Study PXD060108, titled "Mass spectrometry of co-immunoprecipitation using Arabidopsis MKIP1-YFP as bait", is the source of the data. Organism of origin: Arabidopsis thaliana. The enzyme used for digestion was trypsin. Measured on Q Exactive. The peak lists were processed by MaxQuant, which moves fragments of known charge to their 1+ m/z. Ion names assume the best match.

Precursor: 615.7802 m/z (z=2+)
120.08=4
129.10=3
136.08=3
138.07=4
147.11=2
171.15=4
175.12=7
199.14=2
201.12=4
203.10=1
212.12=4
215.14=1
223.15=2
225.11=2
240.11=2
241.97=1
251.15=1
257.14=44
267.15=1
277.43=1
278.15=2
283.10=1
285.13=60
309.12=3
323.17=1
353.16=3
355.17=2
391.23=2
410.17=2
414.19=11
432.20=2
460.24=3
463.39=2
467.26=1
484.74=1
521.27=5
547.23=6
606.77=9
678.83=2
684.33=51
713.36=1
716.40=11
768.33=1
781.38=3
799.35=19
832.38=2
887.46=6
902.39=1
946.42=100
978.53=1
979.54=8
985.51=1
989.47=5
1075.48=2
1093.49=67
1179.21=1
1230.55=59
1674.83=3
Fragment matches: 175.12 [y1]; 521.27 [y5]; 684.33 [y6]; 799.35 [y7]; 946.42 [y8]; 1093.49 [y9]; 285.13 [b2]; 432.20 [b3]; 547.23 [b4]; 1075.48 [y9-H2O]; 414.19 [b3-H2O]; 257.14 [a2]; 606.77 [precursor-H2O 2+]; 1230.55 [precursor]; 203.10 [internal TT]; 410.17 [internal FFD]; 120.08 [imm F]; 136.08 [imm Y]
Call: HFFDYGSTTR (very strong)
PTMs: none
Elemental formula: C56H75N15O17
Mass error: -0.6 ppm
Matched intensity: 81%
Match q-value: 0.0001
Order not shown by the fragments: G6-T9